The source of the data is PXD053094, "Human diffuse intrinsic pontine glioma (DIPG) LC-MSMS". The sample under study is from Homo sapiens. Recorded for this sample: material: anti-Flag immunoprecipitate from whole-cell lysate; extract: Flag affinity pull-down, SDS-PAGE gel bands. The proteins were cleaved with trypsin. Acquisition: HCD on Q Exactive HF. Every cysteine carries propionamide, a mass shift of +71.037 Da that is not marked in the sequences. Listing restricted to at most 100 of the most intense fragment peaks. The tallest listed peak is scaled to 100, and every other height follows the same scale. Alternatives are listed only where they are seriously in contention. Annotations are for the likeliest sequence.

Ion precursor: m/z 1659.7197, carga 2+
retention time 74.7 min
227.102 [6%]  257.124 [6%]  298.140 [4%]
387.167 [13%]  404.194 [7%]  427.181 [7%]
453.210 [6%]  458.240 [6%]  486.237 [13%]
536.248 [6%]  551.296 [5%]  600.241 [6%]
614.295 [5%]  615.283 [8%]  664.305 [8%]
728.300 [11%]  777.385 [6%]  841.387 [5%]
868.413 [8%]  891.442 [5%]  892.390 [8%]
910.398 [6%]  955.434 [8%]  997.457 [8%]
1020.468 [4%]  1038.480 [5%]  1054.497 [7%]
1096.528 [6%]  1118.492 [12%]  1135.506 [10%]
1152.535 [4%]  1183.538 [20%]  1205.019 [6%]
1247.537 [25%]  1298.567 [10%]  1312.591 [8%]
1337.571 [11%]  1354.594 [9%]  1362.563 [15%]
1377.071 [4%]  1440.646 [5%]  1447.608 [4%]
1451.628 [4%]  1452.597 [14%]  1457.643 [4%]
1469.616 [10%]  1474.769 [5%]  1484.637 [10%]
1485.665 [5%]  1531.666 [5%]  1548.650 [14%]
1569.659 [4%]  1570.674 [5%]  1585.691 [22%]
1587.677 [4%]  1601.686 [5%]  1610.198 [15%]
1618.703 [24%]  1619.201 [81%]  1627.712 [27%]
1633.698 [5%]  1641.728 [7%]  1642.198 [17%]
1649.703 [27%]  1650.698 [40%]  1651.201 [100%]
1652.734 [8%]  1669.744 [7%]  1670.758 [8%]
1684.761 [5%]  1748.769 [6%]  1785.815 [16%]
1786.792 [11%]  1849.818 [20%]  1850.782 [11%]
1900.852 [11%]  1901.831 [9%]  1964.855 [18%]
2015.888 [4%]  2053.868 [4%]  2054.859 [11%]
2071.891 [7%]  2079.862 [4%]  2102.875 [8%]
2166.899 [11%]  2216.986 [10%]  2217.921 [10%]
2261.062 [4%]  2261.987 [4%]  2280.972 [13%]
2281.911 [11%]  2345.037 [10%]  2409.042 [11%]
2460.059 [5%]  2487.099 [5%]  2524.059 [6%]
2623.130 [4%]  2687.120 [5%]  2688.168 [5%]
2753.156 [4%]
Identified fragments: 1651.201 (prec-NH3++), 1650.698 (prec-H2O++), 1649.703 (y12), 1627.712 (prec-CH4SO++), 1247.537 (y9), 1585.691 (y12-CH4SO), 1849.818 (y14), 1183.538 (y9-CH4SO), 1964.855 (y15), 1785.815 (y14-CH4SO), 1362.563 (y10), 1452.597 (b12-NH3), 1548.650 (y11), 2280.972 (y18), 387.167 (b3-NH3), 486.237 (b4-NH3), 1118.492 (y8), 2054.859 (b17-NH3), 2409.042 (y19), 1337.571 (b11-NH3), 2166.899 (y17), 728.300 (y5), 1469.616 (b12), 1298.567 (y10-CH4SO), 1135.506 (b9-NH3), 2345.037 (y19-CH4SO), 1354.594 (b11), 955.434 (y7), 892.390 (b7-H2O), 615.283 (b5-NH3), 664.305 (y5-CH4SO), 1670.758 (b14 M+1), 1652.734 (b14-NH3), 2071.891 (b17), 1054.497 (y8-CH4SO), 1669.744 (b14), 404.194 (b3), 2524.059 (y20), 1748.769 (y13), 536.248 (y4-CH4SO), 910.398 (b7), 257.124 (b2), 600.241 (y4), 453.210 (y3), 1205.019 (y19++), 841.387 (y6), 1570.674 (b13), 614.295 (b5-H2O), 2460.059 (b20-H2O), 1038.480 (b8), 1684.761 (y13-CH4SO), 1531.666 (y24++), 2687.120 (y21), 1020.468 (b8-H2O), 2079.862 (y16), 1152.535 (b9), 1451.628 (b12-H2O), 2623.130 (y21-CH4SO), 2053.868 (b17-H2O)
Call: QQFVEYDKNSDDTVTWDEYNIQM(ox)YDR
Confidence: 99%
Alternative assignments: none in contention
Elemental formula: C144H204N36O53S
Error: +4.6 ppm
Matched intensity: 65%
Bonds covered: 21 of 25
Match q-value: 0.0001
Order not fixed by the main ion series: V4-E5, Y24-R26